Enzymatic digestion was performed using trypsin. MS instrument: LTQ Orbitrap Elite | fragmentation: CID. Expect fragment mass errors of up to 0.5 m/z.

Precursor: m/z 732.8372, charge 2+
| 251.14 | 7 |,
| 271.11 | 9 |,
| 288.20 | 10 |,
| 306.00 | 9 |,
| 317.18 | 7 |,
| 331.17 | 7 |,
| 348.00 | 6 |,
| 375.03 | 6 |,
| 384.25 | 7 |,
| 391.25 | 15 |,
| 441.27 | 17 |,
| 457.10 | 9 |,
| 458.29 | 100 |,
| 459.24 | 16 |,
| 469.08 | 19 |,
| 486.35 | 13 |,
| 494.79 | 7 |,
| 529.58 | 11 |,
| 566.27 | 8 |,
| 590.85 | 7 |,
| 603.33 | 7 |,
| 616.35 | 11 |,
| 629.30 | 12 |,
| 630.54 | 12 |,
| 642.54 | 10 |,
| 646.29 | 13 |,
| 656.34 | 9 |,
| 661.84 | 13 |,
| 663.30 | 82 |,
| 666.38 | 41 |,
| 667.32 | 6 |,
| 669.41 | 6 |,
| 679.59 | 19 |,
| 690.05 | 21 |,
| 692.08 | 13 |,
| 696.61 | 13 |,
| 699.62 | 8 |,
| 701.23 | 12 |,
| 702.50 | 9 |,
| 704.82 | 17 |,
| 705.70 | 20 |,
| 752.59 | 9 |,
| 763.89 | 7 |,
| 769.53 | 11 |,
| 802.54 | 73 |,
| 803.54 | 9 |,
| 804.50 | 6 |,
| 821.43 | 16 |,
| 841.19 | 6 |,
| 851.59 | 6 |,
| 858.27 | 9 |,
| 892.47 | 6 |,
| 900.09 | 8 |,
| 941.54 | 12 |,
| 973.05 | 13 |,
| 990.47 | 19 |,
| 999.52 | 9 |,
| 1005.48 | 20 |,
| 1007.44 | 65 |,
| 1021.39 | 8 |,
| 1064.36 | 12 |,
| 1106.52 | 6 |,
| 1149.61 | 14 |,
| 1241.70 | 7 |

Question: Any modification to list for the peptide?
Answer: Yes. Modification(s): carbamidomethylation on C2 and carbamidomethylation on C4.

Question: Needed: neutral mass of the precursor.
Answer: 1463.660 Da, found by subtracting 1.00728 from the m/z and multiplying the difference by 2.

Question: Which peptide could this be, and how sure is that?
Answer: RC(cam)AC(cam)DASADGLIR 99%

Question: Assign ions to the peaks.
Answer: 288.20 is y2 | 317.18 is b2 | 384.25 is y3-NH3 | 441.27 is y4-NH3 | 458.29 is y4 | 459.24 is y4 iso1 | 646.29 is b5-NH3 | 663.30 is b5 | 802.54 is y8 | 803.54 is y8 iso1 | 821.43 is b7 | 892.47 is b8 | 990.47 is b9-NH3 | 1007.44 is b9 | 1064.36 is b10